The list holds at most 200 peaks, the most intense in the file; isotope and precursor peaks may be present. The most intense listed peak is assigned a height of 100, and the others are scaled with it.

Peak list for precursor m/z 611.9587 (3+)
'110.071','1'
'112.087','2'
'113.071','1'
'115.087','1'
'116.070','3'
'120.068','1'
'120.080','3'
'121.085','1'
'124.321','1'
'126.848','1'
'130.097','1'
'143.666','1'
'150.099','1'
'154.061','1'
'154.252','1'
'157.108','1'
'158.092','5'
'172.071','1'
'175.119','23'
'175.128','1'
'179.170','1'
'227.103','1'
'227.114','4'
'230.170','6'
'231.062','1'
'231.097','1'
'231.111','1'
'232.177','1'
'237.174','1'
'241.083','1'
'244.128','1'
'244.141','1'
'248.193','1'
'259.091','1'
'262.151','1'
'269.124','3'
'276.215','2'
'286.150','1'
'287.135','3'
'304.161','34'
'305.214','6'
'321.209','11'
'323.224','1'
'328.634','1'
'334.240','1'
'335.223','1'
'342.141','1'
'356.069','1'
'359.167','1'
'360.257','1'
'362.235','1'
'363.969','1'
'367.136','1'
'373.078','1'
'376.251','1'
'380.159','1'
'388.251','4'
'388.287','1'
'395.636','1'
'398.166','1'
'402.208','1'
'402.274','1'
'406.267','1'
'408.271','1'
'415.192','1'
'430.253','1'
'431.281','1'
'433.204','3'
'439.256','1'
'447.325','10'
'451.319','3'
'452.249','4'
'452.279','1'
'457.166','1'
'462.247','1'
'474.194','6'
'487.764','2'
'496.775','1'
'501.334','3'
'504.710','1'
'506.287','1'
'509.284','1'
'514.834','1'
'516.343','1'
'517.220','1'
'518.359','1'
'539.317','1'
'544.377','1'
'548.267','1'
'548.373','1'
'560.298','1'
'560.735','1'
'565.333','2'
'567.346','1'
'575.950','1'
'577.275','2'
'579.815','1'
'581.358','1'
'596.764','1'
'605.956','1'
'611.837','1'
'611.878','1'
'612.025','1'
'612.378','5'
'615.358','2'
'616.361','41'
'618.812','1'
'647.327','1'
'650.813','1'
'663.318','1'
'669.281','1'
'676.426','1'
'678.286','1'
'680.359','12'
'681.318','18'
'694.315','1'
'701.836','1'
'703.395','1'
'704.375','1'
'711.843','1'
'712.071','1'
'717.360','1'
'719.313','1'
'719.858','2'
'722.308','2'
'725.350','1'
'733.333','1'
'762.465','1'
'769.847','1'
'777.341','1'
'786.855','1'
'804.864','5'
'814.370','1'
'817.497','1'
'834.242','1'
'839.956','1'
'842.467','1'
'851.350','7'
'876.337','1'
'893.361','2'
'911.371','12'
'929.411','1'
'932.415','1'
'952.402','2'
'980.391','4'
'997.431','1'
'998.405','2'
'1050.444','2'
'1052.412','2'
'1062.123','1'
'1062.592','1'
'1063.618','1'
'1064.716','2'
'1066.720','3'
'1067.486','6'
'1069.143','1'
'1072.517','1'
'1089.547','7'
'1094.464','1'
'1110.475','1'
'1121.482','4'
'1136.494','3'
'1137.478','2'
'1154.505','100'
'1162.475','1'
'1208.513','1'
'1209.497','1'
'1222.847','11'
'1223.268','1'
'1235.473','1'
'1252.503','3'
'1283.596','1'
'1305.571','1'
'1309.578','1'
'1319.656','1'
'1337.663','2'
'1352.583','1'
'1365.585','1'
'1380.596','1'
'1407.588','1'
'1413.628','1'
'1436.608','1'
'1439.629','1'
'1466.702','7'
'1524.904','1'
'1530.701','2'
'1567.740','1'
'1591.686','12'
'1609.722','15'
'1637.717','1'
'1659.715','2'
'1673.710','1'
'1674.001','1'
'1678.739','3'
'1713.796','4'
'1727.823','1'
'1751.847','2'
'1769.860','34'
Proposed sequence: [TMTpro]-M[Oxidation]IDSRDDFTEER [firm, 99%]
Formula: C69[13C]7H121N19[15N]2O29S; Calculated mass: 1832.8535 Da; Intensity explained: 53%; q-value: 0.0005; From protein: Succinate dehydrogenase [ubiquinone] iron-sulfur subunit, mitochondrial (Sdhb, Q9CQA3); Organism: Mus musculus; Termini: one end was not made by the enzyme
Matched peaks: imm. R-NH3 (112.087); imm. F (120.080); imm. F isotope (121.085); y1-H2O (157.108); y1-NH3 (158.092); y1 (175.119); int. DD (231.062); int. TE (231.097); int. EE-H2O (241.083); int. SR (244.141); int. EE (259.091); y2-H2O (286.150); y2-NH3 (287.135); y2 (304.161); intact tag (305.214); int. DSR (359.167); y3-H2O (415.192); y3 (433.204); b1 (452.249); b5++ (462.247); int. DSRD (474.194); b2-CH4SO (501.334); y4-NH3 (517.220); b2 (565.333); b7++ (577.275); p-H2O+++ (605.956); b3-CH4SO (616.361); b8++ (650.813); b3 (680.359); y5 (681.318); b4-CH4SO (703.395); y7-H2O (893.361); y7 (911.371); y8-NH3 (1050.444); b7-CH4SO (1089.547); y9-H2O (1136.494); y9-NH3 (1137.478); y9 (1154.505); y10-NH3 (1252.503); b8-NH3 (1283.596); b9-CH4SO (1337.663); y11-NH3 (1365.585); b10-CH4SO (1466.702); b10 (1530.701)

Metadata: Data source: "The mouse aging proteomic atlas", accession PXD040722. The biological source of the sample is Mus musculus. Proteolysis: trypsin. Mass spectrometer used: Orbitrap Fusion Lumos.